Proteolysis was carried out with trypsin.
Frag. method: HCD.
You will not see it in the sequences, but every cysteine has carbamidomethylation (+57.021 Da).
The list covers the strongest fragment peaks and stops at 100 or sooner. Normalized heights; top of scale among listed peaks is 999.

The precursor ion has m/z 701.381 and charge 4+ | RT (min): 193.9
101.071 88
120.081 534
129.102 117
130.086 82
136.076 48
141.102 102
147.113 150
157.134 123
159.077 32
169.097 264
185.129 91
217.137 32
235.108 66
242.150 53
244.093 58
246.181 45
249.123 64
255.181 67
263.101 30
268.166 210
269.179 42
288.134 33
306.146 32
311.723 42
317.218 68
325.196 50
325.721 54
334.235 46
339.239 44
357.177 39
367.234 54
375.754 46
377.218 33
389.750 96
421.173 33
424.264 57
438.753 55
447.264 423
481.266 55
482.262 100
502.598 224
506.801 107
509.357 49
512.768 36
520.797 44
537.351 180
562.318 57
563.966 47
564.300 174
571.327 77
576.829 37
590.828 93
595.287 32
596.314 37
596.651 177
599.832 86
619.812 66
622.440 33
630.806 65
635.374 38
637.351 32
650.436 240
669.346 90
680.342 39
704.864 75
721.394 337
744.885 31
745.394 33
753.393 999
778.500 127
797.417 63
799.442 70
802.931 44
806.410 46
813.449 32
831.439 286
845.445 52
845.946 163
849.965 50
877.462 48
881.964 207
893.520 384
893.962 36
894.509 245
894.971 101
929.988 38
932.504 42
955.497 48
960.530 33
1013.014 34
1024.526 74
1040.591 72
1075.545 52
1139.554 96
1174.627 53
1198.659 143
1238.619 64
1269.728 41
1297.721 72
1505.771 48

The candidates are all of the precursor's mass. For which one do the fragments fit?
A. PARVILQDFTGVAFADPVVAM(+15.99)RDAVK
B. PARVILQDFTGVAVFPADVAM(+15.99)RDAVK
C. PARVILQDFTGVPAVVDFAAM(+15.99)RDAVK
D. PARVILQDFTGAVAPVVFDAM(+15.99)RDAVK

C, PARVILQDFTGVPAVVDFAAM(+15.99)RDAVK. The b and y ions that match come to 29 for A, 29 for B, 37 for C and 25 for D.

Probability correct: 99%
Fragment ions:
mz,ion
101.071,immonium Q
120.081,immonium F
129.102,y1-H2O
130.086,y1-NH3
141.102,a2
147.113,y1
159.077,internal-TG
169.097,b2
235.108,internal-DF-CO
242.150,internal-LQ
244.093,internal-QD
246.181,y2
249.123,internal-FT
263.101,internal-DF
268.166,internal-VPA
269.179,b5^2
288.134,internal-FTG-H2O
306.146,internal-FTG
317.218,y3
325.196,b3
325.721,b6^2
357.177,internal-LQD
367.234,internal-VPAV
389.750,b7^2
421.173,internal-DFTG
424.264,b4
438.753,b8-NH3^2
447.264,b8^2
482.262,internal-PAVVD
502.598,y14^3
509.357,a5
512.768,y9^2
520.797,b9^2
537.351,b5
562.318,b10-H2O^2
571.327,b10^2
590.828,b11-H2O^2
599.832,b11^2
619.812,y11^2
622.440,a6
637.351,y12-CH4SO^2
650.436,b6
669.346,y12^2
704.864,y13^2
721.394,y14-CH4SO^2
744.885,y14-NH3^2
753.393,y14^2
778.500,b7
799.442,y16-CH4SO^2
802.931,y15^2
806.410,y7
831.439,y16^2
849.965,y17-CH4SO^2
877.462,y8
881.964,y17^2
893.520,b8
955.497,y18^2
960.530,y9-CH4SO
1013.014,y19^2
1024.526,y9
1040.591,b9
1139.554,y10
1174.627,y11-CH4SO
1198.659,b11
1238.619,y11
1269.728,a12
1297.721,b12
1505.771,y14